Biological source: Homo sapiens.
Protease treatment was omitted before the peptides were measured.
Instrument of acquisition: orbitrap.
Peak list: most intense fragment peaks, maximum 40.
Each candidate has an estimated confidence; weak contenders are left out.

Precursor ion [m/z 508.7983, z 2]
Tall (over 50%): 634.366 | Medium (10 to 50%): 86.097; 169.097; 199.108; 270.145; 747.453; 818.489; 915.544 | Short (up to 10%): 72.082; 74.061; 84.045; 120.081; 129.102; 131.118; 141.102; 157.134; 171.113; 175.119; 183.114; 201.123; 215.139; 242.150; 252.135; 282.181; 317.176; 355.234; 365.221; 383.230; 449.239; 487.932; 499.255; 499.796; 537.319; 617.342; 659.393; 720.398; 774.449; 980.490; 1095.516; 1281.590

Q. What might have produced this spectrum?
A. TPAIPSFKR [almost certain]

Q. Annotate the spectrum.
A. 74.061 = a1 | 86.097 = immonium L/I | 120.081 = immonium F | 141.102 = internal-PA-CO | 169.097 = internal-PA | 171.113 = a2 | 175.119 = y1 | 199.108 = b2 | 242.150 = a3 | 252.135 = b3-H2O | 270.145 = b3 | 282.181 = internal-PAI | 355.234 = a4 | 365.221 = b4-H2O | 383.230 = b4 | 499.796 = precursor-H2O²⁺ | 537.319 = y4 | 617.342 = y5-NH3 | 634.366 = y5 | 747.453 = y6 | 818.489 = y7 | 915.544 = y8